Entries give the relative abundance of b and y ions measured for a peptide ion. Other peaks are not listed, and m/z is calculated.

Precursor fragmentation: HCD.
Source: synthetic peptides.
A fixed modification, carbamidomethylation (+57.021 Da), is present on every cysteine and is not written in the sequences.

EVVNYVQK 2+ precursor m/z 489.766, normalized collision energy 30
#1 147.11 <100> (y1)
#2 229.12 <78> (b2)
#3 275.17 <3> (y2)
#4 326.18 <3> (y5^2+)
#5 328.19 <26> (b3)
#6 374.24 <10> (y3)
#7 375.71 <10> (y6^2+)
#8 537.30 <23> (y4)
#9 651.35 <70> (y5)
#10 750.41 <49> (y6)

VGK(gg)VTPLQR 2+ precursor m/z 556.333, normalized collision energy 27
#1 157.10 <2> (b2)
#2 175.12 <9> (y1)
#3 303.18 <4> (y2)
#4 399.24 <62> (b3)
#5 416.26 <2> (y3)
#6 469.28 <2> (b8^2+)
#7 478.29 <47> (y7^2+)
#8 498.30 <35> (b4)
#9 506.80 <36> (y8^2+)
#10 513.31 <71> (y4)
#11 599.35 <20> (b5)
#12 614.36 <92> (y5)
#13 696.40 <1> (b6)
#14 713.43 <100> (y6)
#15 809.49 <2> (b7)
#16 937.55 <3> (b8)
#17 955.57 <3> (y7)
#18 1012.59 <6> (y8)

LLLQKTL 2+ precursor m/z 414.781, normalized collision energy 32
#1 132.10 <12> (y1)
#2 227.18 <73> (b2)
#3 233.15 <12> (y2)
#4 301.70 <6> (y5^2+)
#5 361.24 <100> (y3)
#6 489.30 <34> (y4)
#7 602.39 <49> (y5)
#8 697.46 <6> (b6)
#9 715.47 <20> (y6)

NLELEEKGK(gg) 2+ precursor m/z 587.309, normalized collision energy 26
#1 228.13 <74> (b2)
#2 261.16 <5> (y1)
#3 318.18 <9> (y2)
#4 357.18 <46> (b3)
#5 409.22 <3> (y6^2+)
#6 446.27 <12> (y3)
#7 470.26 <8> (b4)
#8 473.75 <4> (y7^2+)
#9 530.29 <16> (y8^2+)
#10 575.31 <26> (y4)
#11 599.30 <4> (b5)
#12 704.36 <51> (y5)
#13 728.35 <2> (b6)
#14 817.44 <86> (y6)
#15 913.46 <2> (b8)
#16 946.48 <100> (y7)
#17 1059.57 <3> (y8)

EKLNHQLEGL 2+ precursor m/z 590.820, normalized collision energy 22
#1 189.12 <50> (y2)
#2 496.76 <100> (b8^2+)
#3 525.27 <50> (b9^2+)
#4 863.47 <25> (b7)